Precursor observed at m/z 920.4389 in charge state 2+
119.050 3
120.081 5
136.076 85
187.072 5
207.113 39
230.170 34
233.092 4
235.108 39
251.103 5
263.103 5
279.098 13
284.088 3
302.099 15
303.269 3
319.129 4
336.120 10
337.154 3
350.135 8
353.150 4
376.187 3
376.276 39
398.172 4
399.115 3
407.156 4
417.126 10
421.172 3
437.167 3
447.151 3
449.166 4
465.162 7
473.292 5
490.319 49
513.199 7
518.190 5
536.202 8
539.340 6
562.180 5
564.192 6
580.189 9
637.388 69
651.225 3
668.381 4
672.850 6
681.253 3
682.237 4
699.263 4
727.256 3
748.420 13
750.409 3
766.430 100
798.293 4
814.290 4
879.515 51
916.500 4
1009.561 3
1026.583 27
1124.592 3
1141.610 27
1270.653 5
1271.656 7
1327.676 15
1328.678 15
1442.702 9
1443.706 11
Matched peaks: 376.276: y1 | 490.319: y2 | 637.388: y3 | 766.430: y4 | 879.515: y5 | 1026.583: y6 | 1141.610: y7 | 1270.653: y8 | 1327.676: y9 | 1442.702: y10 | 235.108: b2 | 398.172: b3 | 513.199: b4 | 699.263: b6 | 814.290: b7 | 473.292: y2-NH3 | 748.420: y4-H2O | 1009.561: y6-NH3 | 1124.592: y7-NH3 | 681.253: b6-H2O | 207.113: a2 | 187.072: internal-GE | 251.103: internal-YD-CO | 263.103: internal-DF | 279.098: internal-YD | 284.088: internal-DGE-H2O | 302.099: internal-DGE | 336.120: internal-YDG | 350.135: internal-AYD | 376.187: internal-DFI | 407.156: internal-AYDG | 417.126: internal-DGED | 449.166: internal-GEDF | 465.162: internal-YDGE | 120.081: immonium F | 136.076: immonium Y | 230.170: whole tag | 1271.656: y8+i | 1328.678: y9+i | 1443.706: y10+i
Leading candidate: YAYDGEDFIEFNK(tmt)
Probability: 99%
Could also be: nothing close
Modifications: a TMT 6/10/11-plex tag on K13 | Chemical formula: C83[13C]4H119N16[15N]O27 | Explained intensity: 88% | Bond coverage: 11 of 12 | Source protein: Zinc-alpha-2-glycoprotein (Azgp1, Q64726) | Position in protein: 132-144 | Measured neutral mass: 1838.863 Da | Stretches of unproven order: Y1-A2

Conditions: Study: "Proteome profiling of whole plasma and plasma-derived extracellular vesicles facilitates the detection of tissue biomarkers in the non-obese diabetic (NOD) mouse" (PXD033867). Species: Mus musculus. Recorded for this sample: strain: NOD; fraction: HiRIEF fraction 01. Protease: trypsin. Fragmentation by HCD; spectra measured on Q Exactive HF.